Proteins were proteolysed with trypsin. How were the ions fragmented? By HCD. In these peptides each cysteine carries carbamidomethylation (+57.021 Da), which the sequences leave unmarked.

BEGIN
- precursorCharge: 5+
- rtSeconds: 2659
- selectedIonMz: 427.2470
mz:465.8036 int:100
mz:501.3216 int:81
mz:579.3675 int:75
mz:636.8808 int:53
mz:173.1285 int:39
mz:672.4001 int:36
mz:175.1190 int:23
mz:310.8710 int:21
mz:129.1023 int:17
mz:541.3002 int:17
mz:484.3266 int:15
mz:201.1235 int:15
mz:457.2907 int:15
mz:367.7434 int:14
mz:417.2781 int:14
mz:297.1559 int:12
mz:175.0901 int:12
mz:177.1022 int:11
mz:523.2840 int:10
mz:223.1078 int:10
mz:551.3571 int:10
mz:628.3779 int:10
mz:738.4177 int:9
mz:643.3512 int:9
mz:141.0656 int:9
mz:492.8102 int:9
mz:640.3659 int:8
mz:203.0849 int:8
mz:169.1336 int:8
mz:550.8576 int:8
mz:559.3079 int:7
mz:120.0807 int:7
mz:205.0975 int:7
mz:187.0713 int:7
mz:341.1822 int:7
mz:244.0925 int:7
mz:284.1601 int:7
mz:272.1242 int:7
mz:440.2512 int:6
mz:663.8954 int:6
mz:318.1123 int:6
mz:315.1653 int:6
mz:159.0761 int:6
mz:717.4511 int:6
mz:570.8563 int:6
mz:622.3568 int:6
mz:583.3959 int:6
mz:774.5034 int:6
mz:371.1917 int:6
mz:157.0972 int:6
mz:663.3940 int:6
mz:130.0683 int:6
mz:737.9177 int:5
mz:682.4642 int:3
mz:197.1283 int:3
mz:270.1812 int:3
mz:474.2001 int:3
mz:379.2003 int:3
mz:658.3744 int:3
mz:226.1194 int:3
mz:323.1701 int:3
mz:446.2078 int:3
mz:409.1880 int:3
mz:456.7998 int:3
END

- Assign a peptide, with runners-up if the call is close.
  TVTSLGVMADGVAPVFKKRR [0.99]

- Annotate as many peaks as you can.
  465.8036 [y7^2], 501.3216 [y8^2], 579.3675 [y10^2], 636.8808 [y11^2], 173.1285 [a2], 672.4001 [y12^2], 175.1190 [y1], 310.8710 [y7^3], 129.1023 [internal-GV-CO], 541.3002 [b6-H2O], 201.1235 [b2], 457.2907 [y7-NH3^2], 367.7434 [y5^2], 417.2781 [y6^2], 175.0901 [internal-MA-CO], 551.3571 [y9^2 isotope], 492.8102 [y8-NH3^2], 640.3659 [b7-H2O], 203.0849 [internal-MA], 169.1336 [internal-PV-CO], 550.8576 [y9^2], 559.3079 [b6], 120.0807 [imm F], 187.0713 [internal-AD], 244.0925 [internal-ADG], 284.1601 [b3-H2O], 272.1242 [internal-DGV], 663.8954 [y12-H2O^2 isotope], 318.1123 [internal-MAD], 159.0761 [internal-AD-CO], 717.4511 [y5-NH3], 570.8563 [y10-NH3^2], 371.1917 [b4-H2O], 157.0972 [internal-GV], 663.3940 [y12-H2O^2], 737.9177 [y13^2], 197.1283 [internal-PV], 270.1812 [internal-LGV], 658.3744 [b7]

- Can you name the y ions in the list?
  y1, y5, y6, y7, y8, y9, y10, y11, y12 and y13.

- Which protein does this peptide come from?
  WW domain-binding protein 4 (WBP4, O75554), residues 341 to 360.